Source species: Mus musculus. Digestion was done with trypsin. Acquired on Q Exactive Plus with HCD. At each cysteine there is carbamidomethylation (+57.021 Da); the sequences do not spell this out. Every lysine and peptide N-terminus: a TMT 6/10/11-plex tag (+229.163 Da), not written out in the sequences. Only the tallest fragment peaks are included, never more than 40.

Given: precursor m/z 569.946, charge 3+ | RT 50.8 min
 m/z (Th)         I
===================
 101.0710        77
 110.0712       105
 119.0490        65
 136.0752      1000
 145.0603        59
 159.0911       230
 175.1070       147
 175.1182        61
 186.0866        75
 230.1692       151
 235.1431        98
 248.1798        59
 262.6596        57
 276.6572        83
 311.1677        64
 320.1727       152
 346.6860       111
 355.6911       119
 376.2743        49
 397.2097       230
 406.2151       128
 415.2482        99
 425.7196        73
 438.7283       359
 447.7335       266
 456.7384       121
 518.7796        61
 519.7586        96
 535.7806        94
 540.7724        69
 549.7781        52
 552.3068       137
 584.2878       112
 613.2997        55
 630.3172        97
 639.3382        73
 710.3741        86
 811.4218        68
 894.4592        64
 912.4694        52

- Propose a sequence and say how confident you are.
  #1 NAHSATTWSGQYVG: 99%

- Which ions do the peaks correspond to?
  immonium Y 136.0752 | b7-H2O^2 447.7335 | b6-H2O^2 397.2097 | immonium W 159.0911 | b4^2 320.1727 | tag ion 230.1692 | y2 175.1070 | b3 552.3068 | b6^2 406.2151 | b7^2 456.7384 | b5^2 355.6911 | b9-H2O^2 584.2878 | b5-H2O^2 346.6860 | immonium H 110.0712 | b2 415.2482 | b5 710.3741 | b3^2 276.6572 | immonium Q 101.0710 | int. GQ 186.0866 | b4 639.3382 | b8-H2O^2 540.7724 | b6 811.4218 | b7-H2O 894.4592 | b4-H2O^2 311.1677 | int. SG 145.0603 | b7 912.4694 | b8^2 549.7781

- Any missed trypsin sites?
  The peptide contains none.

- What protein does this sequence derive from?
  Streptavidin (P22629, Streptomyces avidinii), residues 109 to 122.

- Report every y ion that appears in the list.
  y2.